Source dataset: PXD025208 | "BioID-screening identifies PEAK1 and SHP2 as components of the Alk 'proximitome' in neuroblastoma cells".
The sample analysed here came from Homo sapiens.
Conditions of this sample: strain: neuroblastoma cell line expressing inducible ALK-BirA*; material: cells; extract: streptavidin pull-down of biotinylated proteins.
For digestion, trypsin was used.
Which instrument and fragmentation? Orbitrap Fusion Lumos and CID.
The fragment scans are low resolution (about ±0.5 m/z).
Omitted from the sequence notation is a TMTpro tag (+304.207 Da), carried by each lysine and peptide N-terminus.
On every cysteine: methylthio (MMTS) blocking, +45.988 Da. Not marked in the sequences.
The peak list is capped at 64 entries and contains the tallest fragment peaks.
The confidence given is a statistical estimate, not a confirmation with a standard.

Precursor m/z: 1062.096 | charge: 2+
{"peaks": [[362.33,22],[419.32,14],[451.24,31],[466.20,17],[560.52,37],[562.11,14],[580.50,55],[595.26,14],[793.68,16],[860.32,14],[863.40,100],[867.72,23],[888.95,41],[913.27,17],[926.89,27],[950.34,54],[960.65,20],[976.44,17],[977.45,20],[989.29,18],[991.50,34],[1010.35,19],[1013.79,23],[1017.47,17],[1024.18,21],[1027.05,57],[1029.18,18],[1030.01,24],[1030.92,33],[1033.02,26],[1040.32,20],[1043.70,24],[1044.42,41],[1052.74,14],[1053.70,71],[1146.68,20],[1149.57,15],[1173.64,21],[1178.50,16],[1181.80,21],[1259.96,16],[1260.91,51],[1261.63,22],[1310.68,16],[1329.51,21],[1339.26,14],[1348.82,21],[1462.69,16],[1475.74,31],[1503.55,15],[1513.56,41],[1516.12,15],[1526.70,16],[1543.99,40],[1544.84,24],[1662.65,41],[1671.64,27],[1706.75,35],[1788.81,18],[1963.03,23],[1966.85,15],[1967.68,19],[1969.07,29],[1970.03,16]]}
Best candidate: GVVTNGLDLSPADEK, probability 0.99
Elemental formula: C80[13C]14H157N19[15N]4O31; Matched intensity: 34%; Cleavages seen: 10 of 14; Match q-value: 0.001; Source protein: Neurofilament medium polypeptide (NEFM, P07197); Residues the ladder does not order: G6-L7, D8-L9, P11-D13
Fragment assignments: [(362.33, "b1"), (451.24, "y1"), (560.52, "b3"), (580.50, "y2"), (863.40, "y5"), (950.34, "y6"), (1043.70, "b8-17"), (1173.64, "b9"), (1178.50, "y8"), (1260.91, "b10"), (1348.82, "y10"), (1462.69, "y11"), (1526.70, "b13-17"), (1543.99, "b13"), (1544.84, "b13 isotope"), (1662.65, "y13")]